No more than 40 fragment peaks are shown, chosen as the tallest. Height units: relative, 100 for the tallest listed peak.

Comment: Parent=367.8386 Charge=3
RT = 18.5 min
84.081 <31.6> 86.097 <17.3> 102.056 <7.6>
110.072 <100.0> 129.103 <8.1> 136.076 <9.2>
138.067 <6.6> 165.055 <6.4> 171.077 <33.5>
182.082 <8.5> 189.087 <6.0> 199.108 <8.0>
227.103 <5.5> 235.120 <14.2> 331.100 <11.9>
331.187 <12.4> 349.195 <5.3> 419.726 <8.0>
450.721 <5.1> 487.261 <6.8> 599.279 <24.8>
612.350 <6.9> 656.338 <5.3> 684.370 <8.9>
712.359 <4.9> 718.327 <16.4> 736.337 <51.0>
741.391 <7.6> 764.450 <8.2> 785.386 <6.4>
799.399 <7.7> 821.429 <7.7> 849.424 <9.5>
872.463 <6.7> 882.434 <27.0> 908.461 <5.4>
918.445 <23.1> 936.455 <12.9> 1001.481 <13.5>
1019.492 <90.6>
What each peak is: {"b2": 235.120, "b6": 736.337, "b7": 849.424, "b8": 936.455, "y2-CH4SO": 189.087, "b6-H2O": 718.327, "b8-H2O": 918.445, "a7": 821.429, "a8": 908.461, "int(PESER)": 599.279, "int(PESERI)": 712.359, "immonium L/I": 86.097, "immonium E": 102.056, "immonium H": 110.072}
ID: HPESERISM(+15.99) - high, 95%
Intensity explained: 46%; Bonds covered: 4 of 8; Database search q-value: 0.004; Source protein: Spectrin beta chain, non-erythrocytic 1 (SPTBN1, Q01082); Residues: 1663-1671; Species: Homo sapiens; Precursor neutral mass: 1100.494 Da

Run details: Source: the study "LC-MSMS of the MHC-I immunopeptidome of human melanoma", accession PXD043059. The specimen is from Homo sapiens. The study maps the MHC class I immunopeptidome of human melanoma to identify tumor antigens for immunotherapy. HLA class I-bound peptides were immunopurified and sequenced by LC-MS/MS, and the peptides were identified against sample-specific databases built from RNA-sequencing. The deposited runs come from several melanoma samples (cell lines or tumor tissues), each injected once or twice, with no treatment groups. Experimental condition: extract: MHC class I immunoprecipitated peptides. Protease: none. The measurements were made on orbitrap.